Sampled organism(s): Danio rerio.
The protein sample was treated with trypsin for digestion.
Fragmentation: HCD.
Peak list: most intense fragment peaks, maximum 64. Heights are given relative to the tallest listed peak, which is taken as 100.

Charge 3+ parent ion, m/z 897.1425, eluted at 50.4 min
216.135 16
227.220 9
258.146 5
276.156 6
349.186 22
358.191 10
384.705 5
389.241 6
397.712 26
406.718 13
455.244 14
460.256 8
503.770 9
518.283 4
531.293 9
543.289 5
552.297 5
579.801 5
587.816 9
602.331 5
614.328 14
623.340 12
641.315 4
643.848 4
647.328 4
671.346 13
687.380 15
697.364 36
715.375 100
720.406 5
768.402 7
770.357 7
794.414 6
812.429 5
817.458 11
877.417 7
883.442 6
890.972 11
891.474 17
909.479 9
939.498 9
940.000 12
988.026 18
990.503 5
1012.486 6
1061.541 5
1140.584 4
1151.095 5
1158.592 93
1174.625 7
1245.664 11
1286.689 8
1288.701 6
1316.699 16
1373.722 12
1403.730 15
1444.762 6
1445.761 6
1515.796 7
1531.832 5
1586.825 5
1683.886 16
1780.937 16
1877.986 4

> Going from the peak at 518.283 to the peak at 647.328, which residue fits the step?
A difference of 129.045 is observed; it matches glutamate (E), residue mass 129.043.

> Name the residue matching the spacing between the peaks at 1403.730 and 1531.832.
The gap equals 128.102 and corresponds to lysine (K), which has a residue mass of 128.095.

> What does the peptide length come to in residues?
Its length is 26 residues.

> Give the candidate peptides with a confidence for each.
RESVAATPPPPAAASKPALTEEELEK, 0.99

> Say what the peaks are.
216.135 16 int. SK
227.220 9 ?
258.146 5 y2-H2O
276.156 6 y2
349.186 22 b7-H2O²⁺
358.191 10 b7²⁺
384.705 5 ?
389.241 6 y3
397.712 26 b8-H2O²⁺
406.718 13 b8²⁺
455.244 14 b9²⁺
460.256 8 int. PPPPA
503.770 9 b10²⁺
518.283 4 y4
531.293 9 int. PPPPAA
543.289 5 b5
552.297 5 b11²⁺
579.801 5 y10²⁺
587.816 9 b12²⁺
602.331 5 ?
614.328 14 b6
623.340 12 b13²⁺
641.315 4 int. PALTEE
643.848 4 y11²⁺
647.328 4 y5
671.346 13 ?
687.380 15 a7
697.364 36 b7-H2O
715.375 100 b7
720.406 5 ?
768.402 7 ?
770.357 7 ?
794.414 6 b8-H2O
812.429 5 b8
817.458 11 ?
877.417 7 y7
883.442 6 ?
890.972 11 y17²⁺
891.474 17 precursor-NH3³⁺
909.479 9 b9
939.498 9 y18²⁺
940.000 12 y18²⁺ iso1
988.026 18 y19²⁺
990.503 5 y8
1012.486 6 ?
1061.541 5 y9
1140.584 4 y10-H2O
1151.095 5 b23²⁺
1158.592 93 y10
1174.625 7 b12
1245.664 11 b13
1286.689 8 y11
1288.701 6 a14
1316.699 16 b14
1373.722 12 y12
1403.730 15 b15
1444.762 6 y13
1445.761 6 y13 iso1
1515.796 7 y14
1531.832 5 b16
1586.825 5 y15
1683.886 16 y16
1780.937 16 y17
1877.986 4 y18